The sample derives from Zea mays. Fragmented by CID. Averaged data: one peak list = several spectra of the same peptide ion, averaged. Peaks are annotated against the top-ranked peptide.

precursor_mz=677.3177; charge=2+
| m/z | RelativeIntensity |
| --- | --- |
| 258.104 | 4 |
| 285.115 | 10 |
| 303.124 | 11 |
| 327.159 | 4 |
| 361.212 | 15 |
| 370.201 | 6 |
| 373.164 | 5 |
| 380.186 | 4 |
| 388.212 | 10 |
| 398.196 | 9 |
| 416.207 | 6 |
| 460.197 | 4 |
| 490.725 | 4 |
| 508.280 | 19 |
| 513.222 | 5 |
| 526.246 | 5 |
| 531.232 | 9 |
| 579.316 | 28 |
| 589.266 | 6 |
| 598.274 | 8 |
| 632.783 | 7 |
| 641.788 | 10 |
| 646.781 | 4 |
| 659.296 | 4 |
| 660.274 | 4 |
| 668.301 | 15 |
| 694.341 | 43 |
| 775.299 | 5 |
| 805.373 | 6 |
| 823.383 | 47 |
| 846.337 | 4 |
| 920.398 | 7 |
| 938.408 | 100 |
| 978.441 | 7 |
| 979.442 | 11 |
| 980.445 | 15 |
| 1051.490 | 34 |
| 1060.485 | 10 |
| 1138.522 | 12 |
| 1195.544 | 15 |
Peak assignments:
361.21: y3
508.28: y4
579.32: y5
694.34: y6
823.38: y7
938.41: y8
1051.49: y9
526.25: y9++
1138.52: y10
1195.54: y11
598.27: y11++
641.79: y12++
303.12: b4
416.21: b5
531.23: b6
660.27: b7
775.30: b8
846.34: b9
805.37: y7-H2O
920.40: y8-H2O
589.27: y11-H2O++
632.78: y12-H2O++
285.12: b4-H2O
398.20: b5-H2O
513.22: b6-H2O
388.21: a5
668.30: parent-H2O++
373.16: GSLD internal
Candidates, best first:
1. ASGSLDEDAFSVR, probability 99%
Mods: none; Matched intensity: 86%